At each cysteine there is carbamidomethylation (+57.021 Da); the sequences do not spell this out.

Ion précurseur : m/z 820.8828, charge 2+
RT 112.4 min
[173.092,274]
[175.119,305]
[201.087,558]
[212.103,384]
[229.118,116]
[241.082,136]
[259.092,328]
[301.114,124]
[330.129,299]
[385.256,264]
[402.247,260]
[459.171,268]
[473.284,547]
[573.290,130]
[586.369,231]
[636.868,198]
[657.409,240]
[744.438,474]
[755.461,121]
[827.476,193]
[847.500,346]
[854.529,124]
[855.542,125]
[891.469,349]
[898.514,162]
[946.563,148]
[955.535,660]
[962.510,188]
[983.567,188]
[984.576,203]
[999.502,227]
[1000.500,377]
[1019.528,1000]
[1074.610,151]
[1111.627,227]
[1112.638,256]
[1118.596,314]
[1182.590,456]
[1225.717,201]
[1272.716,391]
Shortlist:
1) AEEEYGAM[Oxidation]SAIAGAVR - 99%
Modified residues: oxidation on M8
Monoisotopic mass: 1639.7512 Da
Error: -0.1 ppm
Explained intensity: 63%
Protein match: Ferredoxin oxidoreductase alpha subunit (forA2, O67229)
Position in protein: 71-86
Species: Aquifex aeolicus
Measured neutral mass: 1639.751 Da
Order taken from the database: A1-E2, G13-V15
Assignments: 173.09: a2; 175.12: y1; 201.09: b2; 241.08: int(EE-18); 259.09: int(EE); 330.13: b3; 402.25: y4; 459.17: b4; 473.28: y5; 586.37: y6; 657.41: y7; 744.44: y8; 827.48: y9-64; 891.47: y9; 898.51: y10-64; 955.54: y11-64; 962.51: y10; 1019.53: y11; 1118.60: y12-64; 1182.59: y12

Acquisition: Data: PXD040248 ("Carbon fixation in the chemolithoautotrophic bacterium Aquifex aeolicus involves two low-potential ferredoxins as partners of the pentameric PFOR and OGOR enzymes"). Organism of origin: Aquifex aeolicus. Recorded for this sample: strain: VF5; material: cells; medium: SME mineral medium with thiosulfate under H2/CO2; time: late exponential phase; extract: total protein extract (5% SDS), S-Trap digestion. Digestion enzyme: trypsin. The mass spectrometer used was Q Exactive, with HCD as the fragmentation method.